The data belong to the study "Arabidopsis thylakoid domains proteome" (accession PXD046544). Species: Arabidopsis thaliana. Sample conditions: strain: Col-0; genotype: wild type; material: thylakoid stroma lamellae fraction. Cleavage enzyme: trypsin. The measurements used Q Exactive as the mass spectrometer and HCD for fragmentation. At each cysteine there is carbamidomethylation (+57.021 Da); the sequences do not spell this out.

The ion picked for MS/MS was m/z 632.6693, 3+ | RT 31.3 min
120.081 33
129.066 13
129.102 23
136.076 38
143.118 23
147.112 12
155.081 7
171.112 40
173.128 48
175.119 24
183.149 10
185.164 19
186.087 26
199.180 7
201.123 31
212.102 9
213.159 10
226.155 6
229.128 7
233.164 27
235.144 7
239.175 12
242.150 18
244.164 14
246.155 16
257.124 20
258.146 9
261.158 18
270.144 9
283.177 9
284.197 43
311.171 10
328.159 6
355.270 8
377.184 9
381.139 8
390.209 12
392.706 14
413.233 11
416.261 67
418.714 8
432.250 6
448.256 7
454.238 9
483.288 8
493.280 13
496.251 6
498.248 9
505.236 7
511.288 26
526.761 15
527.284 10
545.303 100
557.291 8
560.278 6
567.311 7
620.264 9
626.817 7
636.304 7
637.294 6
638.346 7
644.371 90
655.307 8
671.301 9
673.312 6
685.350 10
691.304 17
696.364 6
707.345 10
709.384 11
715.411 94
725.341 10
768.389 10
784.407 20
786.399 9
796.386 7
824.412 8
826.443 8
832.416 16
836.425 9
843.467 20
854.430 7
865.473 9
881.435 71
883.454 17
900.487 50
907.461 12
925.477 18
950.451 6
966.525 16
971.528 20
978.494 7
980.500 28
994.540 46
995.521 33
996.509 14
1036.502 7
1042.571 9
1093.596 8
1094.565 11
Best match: SIGPGVGQGTAAGQAVEGIAR (0.99)
Theoretical neutral mass: 1894.9861 Da
Bond coverage: 14 of 20
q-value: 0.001
Fragment matches: 129.066 int AG; 143.118 int IG-CO; 155.081 int GP; 171.112 int IG; 173.128 a2+; 175.119 y1+; 186.087 int GQ; 201.123 b2+; 212.102 int GPG; 229.128 y2-NH3+; 242.150 int GIA; 246.155 y2+; 257.124 int AGQ; 258.146 b3+; 311.171 int GPGV; 328.159 int AAGQ; 413.233 y8-H2O++; 416.261 y4+; 483.288 a6+; 493.280 b6-H2O+; 496.251 int PGVGQG; 511.288 b6+; 545.303 y5+; 644.371 y6+; 696.364 b8+; 715.411 y7+; 826.443 y8-NH3+; 836.425 b10-H2O+; 843.467 y8+; 854.430 b10+; 883.454 y9-NH3+; 900.487 y9+; 907.461 b11-H2O+; 925.477 b11+; 971.528 y10+; 978.494 b12-H2O+; 996.509 b12+; 1036.502 b13-NH3+; 1042.571 y11+